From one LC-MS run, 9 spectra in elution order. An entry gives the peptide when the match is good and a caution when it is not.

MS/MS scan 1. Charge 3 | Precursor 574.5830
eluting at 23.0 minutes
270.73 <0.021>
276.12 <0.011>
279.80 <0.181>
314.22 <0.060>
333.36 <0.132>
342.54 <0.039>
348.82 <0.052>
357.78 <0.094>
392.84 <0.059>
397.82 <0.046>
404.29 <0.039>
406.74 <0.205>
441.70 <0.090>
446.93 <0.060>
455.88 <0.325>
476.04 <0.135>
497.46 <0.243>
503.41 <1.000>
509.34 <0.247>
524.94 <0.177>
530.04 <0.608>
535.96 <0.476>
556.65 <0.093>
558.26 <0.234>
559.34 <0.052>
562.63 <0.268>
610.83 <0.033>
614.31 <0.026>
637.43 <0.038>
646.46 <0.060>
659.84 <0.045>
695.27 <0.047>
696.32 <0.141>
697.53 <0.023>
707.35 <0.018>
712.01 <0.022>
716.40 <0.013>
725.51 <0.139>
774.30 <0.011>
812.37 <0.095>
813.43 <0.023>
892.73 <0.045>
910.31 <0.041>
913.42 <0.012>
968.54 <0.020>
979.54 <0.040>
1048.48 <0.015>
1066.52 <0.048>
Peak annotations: 333.36 y3; 404.29 y4; 558.26 y6; 279.80 y6++; 812.37 y8; 406.74 y8++; 913.42 y9; 910.31 b6; 455.88 b6++; 659.84 b10++; 314.22 y7-H3PO4++; 357.78 y8-H3PO4++; 397.82 y8-H2O++; 614.31 b4-H3PO4; 979.54 b7-H2O; 1066.52 b8-H3PO4; 610.83 b10-H3PO4++; 646.46 b11-H3PO4++; 725.51 y7 or b13-H3PO4++; 559.34 y6 13C; 813.43 y8 13C
Suggested sequence: [TMT6plex]-SLDS[Phospho]PTSS[Phospho]PGAGTR, moderate, 65%; [TMT6plex]-S[Phospho]LDSPTSS[Phospho]PGAGTR, very weak, 30%
The peaks do not settle the modification site.
Neutral mass: 1720.727 Da

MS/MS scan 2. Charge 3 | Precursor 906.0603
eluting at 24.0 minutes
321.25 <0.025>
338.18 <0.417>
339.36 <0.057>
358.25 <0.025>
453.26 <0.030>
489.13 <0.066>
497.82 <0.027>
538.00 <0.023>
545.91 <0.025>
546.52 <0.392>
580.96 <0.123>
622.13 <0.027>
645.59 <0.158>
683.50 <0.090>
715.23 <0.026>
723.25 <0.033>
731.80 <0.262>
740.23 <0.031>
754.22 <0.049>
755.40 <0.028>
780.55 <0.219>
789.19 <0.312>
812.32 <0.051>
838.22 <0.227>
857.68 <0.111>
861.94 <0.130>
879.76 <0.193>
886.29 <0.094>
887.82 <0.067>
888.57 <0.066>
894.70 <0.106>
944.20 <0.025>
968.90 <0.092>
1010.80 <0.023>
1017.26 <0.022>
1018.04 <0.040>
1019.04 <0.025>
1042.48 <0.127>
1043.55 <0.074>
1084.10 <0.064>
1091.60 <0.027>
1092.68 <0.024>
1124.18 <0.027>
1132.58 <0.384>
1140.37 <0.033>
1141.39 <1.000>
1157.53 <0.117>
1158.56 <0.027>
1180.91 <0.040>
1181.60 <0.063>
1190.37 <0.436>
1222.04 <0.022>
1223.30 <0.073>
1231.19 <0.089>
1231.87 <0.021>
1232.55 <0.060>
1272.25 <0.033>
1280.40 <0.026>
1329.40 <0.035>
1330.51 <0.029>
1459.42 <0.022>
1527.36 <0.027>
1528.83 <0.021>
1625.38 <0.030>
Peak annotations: 338.18 y2; 453.26 y3; 683.50 y5; 812.32 y6; 1042.48 y8; 1157.53 y9; 1329.40 y11; 358.25 b1; 1091.60 b5; 546.52 b5++; 780.55 b9++; 838.22 b10++; 1132.58 b15++; 1190.37 b16++; 321.25 y2-NH3; 861.94 y14-H2O++; 580.96 b6-H3PO4++; 645.59 b7-H3PO4++; 731.80 b9-H3PO4++; 789.19 b10-H3PO4++; 968.90 b13-H3PO4++; 1141.39 b16-H3PO4++; 1043.55 y8 13C; 1092.68 b5 13C; 1158.56 y9 13C; 1330.51 y11 13C
Suggested sequence: [TMT6plex]-QK[TMT6plex]FNDS[Phospho]EGDDTEETEDYR, very strong, 99%
Theoretical neutral mass: 2715.1591 Da; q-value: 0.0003; Neutral mass: 2715.159 Da

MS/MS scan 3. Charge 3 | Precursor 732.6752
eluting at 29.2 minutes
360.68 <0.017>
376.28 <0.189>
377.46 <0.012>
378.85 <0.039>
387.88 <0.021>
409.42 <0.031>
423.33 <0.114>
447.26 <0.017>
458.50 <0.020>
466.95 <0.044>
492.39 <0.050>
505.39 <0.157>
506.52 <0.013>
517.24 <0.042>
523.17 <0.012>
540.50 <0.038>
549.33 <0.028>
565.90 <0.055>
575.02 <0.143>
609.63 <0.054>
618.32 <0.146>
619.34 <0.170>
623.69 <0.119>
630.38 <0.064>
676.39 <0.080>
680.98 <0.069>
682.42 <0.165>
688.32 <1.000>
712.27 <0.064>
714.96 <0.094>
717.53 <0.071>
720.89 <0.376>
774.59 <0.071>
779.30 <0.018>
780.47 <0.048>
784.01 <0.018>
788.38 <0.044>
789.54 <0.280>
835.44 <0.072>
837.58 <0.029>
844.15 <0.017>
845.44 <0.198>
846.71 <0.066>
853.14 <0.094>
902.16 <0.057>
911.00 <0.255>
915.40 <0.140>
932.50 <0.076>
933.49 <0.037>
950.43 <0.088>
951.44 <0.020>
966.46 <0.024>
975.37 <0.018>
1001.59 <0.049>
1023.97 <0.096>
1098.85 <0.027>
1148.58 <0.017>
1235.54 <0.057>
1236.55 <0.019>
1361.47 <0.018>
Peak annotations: 376.28 y1; 505.39 y2; 619.34 y3; 835.44 y5; 950.43 y6; 549.33 y7++; 676.39 y9++; 712.27 y10++; 517.24 b3; 630.38 b4; 717.53 b5; 845.44 b7; 423.33 b7++; 789.54 b13++; 911.00 b15++; 1001.59 b9-H3PO4; 1148.58 b10-H3PO4; 575.02 b10-H3PO4++; 780.47 b13-H2O++; 623.69 b10++ or y8-H2O++; 377.46 y1 13C; 506.52 y2 13C; 951.44 y6 13C
Suggested sequence: [TMT6plex]-GTELSGASS[Phospho]FDDTNEK[TMT6plex], moderate, 80%; [TMT6plex]-GTELSGAS[Phospho]SFDDTNEK[TMT6plex], very weak, 15%
The peaks do not settle the modification site.
Neutral mass: 2195.004 Da

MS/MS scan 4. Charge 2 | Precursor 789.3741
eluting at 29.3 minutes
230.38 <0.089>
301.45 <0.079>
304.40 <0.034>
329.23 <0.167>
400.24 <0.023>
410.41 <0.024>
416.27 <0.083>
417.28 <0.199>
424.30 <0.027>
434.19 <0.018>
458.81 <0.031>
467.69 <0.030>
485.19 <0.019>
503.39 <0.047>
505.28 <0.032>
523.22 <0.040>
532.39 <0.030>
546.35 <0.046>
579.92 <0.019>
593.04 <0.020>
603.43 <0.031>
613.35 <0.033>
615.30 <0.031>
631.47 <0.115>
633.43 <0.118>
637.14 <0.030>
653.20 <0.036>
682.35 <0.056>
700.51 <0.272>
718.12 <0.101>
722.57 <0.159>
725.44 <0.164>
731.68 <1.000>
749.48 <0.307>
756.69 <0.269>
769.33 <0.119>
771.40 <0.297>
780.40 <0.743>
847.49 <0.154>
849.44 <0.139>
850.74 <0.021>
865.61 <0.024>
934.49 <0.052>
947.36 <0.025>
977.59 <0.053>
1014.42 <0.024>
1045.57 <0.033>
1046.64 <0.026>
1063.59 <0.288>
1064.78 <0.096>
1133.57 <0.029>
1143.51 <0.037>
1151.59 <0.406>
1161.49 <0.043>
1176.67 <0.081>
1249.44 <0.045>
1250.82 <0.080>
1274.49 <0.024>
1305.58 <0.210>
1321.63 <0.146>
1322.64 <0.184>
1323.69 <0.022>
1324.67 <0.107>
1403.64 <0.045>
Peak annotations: 417.28 y3; 546.35 y4; 633.43 y5; 947.36 y7; 1249.44 y10; 329.23 b1; 416.27 b2; 503.39 b3; 631.47 b4; 1161.49 b8; 1274.49 b9; 1403.64 b10; 400.24 y3-NH3; 615.30 y5-H2O; 849.44 y7-H3PO4; 977.59 y8-H3PO4; 1151.59 y10-H3PO4; 485.19 b3-H2O; 613.35 b4-H2O; 700.51 b5-H3PO4; 847.49 b6-H3PO4; 934.49 b7-H3PO4; 1014.42 b7-H2O; 1063.59 b8-H3PO4; 1143.51 b8-H2O; 1176.67 b9-H3PO4; 1305.58 b10-H3PO4; 603.43 a4; 1133.57 a8; 1064.78 b8-H3PO4 13C
Suggested sequence: [TMT6plex]-VSSQS[Phospho]FSEIER, moderate, 80%; [TMT6plex]-VSSQSFS[Phospho]EIER, very weak, 20%
The peaks do not settle the modification site.
Neutral mass: 1576.734 Da

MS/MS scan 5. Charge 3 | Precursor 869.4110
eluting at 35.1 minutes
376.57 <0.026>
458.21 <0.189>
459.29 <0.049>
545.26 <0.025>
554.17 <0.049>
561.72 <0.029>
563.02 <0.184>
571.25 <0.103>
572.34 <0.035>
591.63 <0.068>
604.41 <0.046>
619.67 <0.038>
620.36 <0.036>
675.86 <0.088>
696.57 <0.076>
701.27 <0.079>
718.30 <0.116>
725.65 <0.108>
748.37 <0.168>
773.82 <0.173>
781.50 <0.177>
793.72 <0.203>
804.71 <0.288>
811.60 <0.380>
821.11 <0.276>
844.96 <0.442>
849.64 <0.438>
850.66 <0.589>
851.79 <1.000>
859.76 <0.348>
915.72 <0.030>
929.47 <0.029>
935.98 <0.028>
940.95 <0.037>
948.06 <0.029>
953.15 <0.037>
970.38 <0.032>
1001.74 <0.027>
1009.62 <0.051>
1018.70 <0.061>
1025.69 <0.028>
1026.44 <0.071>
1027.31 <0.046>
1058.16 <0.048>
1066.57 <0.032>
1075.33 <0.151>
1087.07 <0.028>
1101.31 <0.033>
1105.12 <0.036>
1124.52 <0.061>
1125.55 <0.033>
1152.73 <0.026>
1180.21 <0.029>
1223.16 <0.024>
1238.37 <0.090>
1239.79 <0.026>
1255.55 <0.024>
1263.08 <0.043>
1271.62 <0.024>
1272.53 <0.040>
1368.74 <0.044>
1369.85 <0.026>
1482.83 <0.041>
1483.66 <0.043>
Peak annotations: 458.21 y4; 571.25 y5; 1124.52 y10; 563.02 y10++; 1238.37 y12; 619.67 y12++; 1255.55 b11; 1368.74 b12; 1075.33 b20++; 675.86 b12-H2O++; 781.50 b15-H2O++; 459.29 y4 13C; 572.34 y5 13C; 1125.55 y10 13C; 1369.85 b12 13C
Suggested sequence: [TMT6plex]-LGADGAGS[Phospho]TESLGGPPETELPEGR, weak, 45%; [TMT6plex]-LGADGAGSTES[Phospho]LGGPPETELPEGR, very weak, 25%; [TMT6plex]-LGADGAGST[Phospho]ESLGGPPETELPEGR, very weak, 15%
The peaks do not settle the modification site.
Neutral mass: 2605.211 Da

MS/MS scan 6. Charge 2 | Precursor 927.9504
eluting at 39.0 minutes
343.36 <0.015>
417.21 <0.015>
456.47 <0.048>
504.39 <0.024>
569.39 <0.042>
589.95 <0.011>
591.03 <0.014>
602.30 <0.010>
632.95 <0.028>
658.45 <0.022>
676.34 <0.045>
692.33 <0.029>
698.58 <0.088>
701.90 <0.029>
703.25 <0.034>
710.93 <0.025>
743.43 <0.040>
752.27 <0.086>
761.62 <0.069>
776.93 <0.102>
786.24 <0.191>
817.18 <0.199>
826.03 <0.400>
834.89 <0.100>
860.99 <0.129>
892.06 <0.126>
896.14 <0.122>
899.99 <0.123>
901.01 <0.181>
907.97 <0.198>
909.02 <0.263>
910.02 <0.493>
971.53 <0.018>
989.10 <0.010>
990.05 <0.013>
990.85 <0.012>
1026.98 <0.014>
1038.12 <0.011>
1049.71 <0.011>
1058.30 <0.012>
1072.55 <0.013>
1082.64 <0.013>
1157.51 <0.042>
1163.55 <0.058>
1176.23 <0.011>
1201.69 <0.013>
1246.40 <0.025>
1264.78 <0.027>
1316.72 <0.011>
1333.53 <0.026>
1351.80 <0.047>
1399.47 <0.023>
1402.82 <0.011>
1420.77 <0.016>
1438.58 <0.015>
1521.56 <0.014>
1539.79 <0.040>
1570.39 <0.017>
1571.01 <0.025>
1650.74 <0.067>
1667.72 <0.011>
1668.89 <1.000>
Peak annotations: 504.39 y5; 692.33 y7; 1157.51 y11; 343.36 b1; 456.47 b2; 569.39 b3; 698.58 b4; 1163.55 b8; 1264.78 b9; 1351.80 b10; 1539.79 b12; 1668.89 b13; 1420.77 b11-H2O; 1571.01 b13-H3PO4; 1650.74 b13-H2O
Suggested sequence: [TMT6plex]-LIIES[Phospho]PSNTSSTEPA, strong, 95%; [TMT6plex]-LIIESPS[Phospho]NTSSTEPA, very weak, 5%
The peaks do not settle the modification site.
Theoretical neutral mass: 1853.8862 Da; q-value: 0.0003; Neutral mass: 1853.886 Da

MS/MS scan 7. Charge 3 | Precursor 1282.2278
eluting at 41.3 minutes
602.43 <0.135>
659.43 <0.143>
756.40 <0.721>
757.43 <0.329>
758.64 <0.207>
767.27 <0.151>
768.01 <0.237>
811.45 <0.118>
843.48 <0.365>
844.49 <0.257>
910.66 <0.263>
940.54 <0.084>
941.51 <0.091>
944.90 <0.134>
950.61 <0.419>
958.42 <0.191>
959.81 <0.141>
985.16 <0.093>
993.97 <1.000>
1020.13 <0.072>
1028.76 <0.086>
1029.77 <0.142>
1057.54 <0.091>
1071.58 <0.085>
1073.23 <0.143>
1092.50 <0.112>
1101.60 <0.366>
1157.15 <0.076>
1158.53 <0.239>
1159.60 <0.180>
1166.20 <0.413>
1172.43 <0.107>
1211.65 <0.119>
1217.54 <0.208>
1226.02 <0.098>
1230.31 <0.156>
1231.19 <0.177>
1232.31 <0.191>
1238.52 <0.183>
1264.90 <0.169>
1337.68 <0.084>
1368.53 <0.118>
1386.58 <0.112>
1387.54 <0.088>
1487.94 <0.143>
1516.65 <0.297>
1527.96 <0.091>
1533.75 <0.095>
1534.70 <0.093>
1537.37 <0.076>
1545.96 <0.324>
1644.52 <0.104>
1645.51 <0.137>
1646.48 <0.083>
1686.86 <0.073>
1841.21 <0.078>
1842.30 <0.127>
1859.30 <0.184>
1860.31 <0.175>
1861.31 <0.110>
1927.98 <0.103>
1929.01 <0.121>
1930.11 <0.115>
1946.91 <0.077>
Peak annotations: 602.43 y3; 659.43 y4; 756.40 y5; 843.48 y6; 958.42 y7; 1071.58 y8; 1158.53 y9; 1533.75 y12; 767.27 y12++; 1028.76 y17++; 1230.31 y21++; 1172.43 b8; 1386.58 b10; 1644.52 b12; 1946.91 b16; 1073.23 b18++; 1516.65 y12-NH3; 1020.13 y17-H2O++; 1157.15 y20-NH3++; 1368.53 b10-H2O; 757.43 y5 13C; 844.49 y6 13C; 1159.60 y9 13C; 1534.70 y12 13C
Suggested sequence: [TMT6plex]-ALS[Phospho]EEM[Oxidation]ADTLEEGSASPTS[Phospho]PDYSLDSPGPEK[TMT6plex], weak, 45%; [TMT6plex]-ALS[Phospho]EEM[Oxidation]ADTLEEGSAS[Phospho]PTSPDYSLDSPGPEK[TMT6plex], very weak, 35%; none of these, very weak, 20%
The peaks do not settle the modification site.
Neutral mass: 3843.662 Da

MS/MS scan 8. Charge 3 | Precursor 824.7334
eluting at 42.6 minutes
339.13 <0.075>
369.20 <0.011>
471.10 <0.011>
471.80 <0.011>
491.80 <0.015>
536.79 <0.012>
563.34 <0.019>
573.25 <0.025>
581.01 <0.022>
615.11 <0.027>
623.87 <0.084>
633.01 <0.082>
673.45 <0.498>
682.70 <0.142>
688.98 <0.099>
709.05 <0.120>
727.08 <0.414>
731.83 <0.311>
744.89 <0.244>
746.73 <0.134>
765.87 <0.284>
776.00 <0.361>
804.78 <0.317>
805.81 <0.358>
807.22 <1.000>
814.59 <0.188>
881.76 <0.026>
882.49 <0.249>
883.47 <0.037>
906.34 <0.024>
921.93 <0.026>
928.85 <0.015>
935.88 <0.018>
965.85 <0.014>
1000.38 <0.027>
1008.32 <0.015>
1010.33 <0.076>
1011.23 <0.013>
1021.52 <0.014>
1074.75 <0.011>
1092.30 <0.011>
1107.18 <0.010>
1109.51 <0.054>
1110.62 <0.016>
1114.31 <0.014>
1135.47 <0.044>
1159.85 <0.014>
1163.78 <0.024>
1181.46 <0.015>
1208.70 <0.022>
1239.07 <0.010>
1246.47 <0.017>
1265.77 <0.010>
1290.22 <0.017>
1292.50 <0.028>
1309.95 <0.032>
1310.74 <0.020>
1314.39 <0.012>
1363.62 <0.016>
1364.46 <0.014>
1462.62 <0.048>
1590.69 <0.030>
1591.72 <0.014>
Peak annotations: 882.49 y8; 1010.33 y9; 1109.51 y10; 1208.70 y11; 1000.38 b8; 1163.78 b9; 633.01 b10++; 682.70 b11++; 1462.62 b12; 731.83 b12++; 1590.69 b13; 1292.50 y12-NH3; 623.87 b10-H2O++; 673.45 b11-H2O++; 883.47 y8 13C; 1011.23 y9 13C; 1591.72 b13 13C
Suggested sequence: [TMT6plex]-QLSLGQGSYTVVQPGDS[Phospho]LEQG, strong, 90%
Theoretical neutral mass: 2471.1784 Da; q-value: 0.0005; Neutral mass: 2471.178 Da

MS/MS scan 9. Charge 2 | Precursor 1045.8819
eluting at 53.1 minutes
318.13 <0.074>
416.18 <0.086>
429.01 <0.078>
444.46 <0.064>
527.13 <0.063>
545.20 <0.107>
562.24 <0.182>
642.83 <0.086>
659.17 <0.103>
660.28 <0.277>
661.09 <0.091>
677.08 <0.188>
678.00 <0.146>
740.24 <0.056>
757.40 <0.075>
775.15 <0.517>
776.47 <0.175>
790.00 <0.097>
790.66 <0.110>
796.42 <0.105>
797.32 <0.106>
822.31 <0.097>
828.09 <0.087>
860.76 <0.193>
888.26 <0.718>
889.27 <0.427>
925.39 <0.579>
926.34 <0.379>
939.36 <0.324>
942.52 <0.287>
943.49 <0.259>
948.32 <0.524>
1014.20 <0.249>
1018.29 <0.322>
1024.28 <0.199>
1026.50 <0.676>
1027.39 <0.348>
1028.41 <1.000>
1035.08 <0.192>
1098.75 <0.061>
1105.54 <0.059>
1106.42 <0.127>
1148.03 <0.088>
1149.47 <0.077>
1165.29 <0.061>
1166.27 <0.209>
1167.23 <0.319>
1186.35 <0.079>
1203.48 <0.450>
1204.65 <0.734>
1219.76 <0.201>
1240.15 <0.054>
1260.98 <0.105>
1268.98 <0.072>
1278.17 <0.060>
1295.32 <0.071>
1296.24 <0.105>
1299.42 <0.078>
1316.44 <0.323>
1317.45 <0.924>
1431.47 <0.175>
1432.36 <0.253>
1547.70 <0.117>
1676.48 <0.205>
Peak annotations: 545.20 y4; 660.28 y5; 775.15 y6; 888.26 y7; 1166.27 y9; 1295.32 y10; 444.46 b2; 796.42 b5; 925.39 b6; 1203.48 b8; 1316.44 b9; 1431.47 b10; 318.13 y3-H3PO4; 527.13 y4-H2O; 562.24 y5-H3PO4; 677.08 y6-H3PO4; 942.52 b7-H3PO4; 1105.54 b8-H3PO4; 1186.35 b8-NH3; 1299.42 b9-NH3; 416.18 a2 or y3; 661.09 y5 13C; 889.27 y7 13C; 926.34 b6 13C
Suggested sequence: [TMT6plex]-TLS[Phospho]NAEDYLDDEDS[Phospho]D, moderate, 80%; [TMT6plex]-T[Phospho]LSNAEDYLDDEDS[Phospho]D, very weak, 20%
The peaks do not settle the modification site.
Neutral mass: 2089.749 Da

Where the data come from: In terms of species, the sample is from Homo sapiens. The study asks which protein expression and phosphorylation changes follow microtubule depolymerization by vincristine in G1-phase primary acute lymphoblastic leukemia cells. Elutriated G1 cells were treated with vehicle or vincristine for 12 h, with or without palbociclib pretreatment to block death induction, in biological triplicate and measured by TMT-multiplexed phosphoproteomics and total proteomics. Sample conditions: strain: ALL-5 primary acute lymphoblastic leukemia cells; material: cells (G1 phase, elutriated); health: acute lymphoblastic leukemia; medium: Iscove's Modified Dulbecco's Medium with supplements; extract: phosphopeptide enriched (TiO2 and Fe-NTA). Digestion of the proteins employed trypsin. Measured on Orbitrap Fusion Lumos. MS2 resolution: low (0.5 m/z tolerance).